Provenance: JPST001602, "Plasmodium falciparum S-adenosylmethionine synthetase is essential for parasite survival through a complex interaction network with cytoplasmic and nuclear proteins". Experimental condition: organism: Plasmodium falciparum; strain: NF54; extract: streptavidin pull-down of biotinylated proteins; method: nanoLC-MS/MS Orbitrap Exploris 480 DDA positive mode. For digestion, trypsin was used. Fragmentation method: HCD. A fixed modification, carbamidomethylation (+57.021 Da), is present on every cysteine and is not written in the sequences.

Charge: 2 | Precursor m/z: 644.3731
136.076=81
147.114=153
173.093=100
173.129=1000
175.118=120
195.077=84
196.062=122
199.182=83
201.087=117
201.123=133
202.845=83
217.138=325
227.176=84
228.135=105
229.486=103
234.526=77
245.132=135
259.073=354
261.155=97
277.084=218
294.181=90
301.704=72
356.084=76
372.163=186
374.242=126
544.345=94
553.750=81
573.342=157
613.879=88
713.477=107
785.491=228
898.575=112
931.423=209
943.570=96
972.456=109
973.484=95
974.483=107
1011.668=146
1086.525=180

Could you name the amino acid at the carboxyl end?
It is lysine (K).

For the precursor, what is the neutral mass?
Result 1286.732 Da; calc: (m/z − 1.00728) × 2.

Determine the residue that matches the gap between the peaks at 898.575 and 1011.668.
Gap 113.093: leucine or isoleucine (L/I), residue mass 113.084.

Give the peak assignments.
  147.114 y1
  259.073 b2-H2O
  261.155 y2
  277.084 b2
  372.163 b3-H2O
  374.242 y3
  544.345 y5
  785.491 y7
  898.575 y8
  1011.668 y9

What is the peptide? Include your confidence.
1. EM[+15.9949]IILQGIINK | confident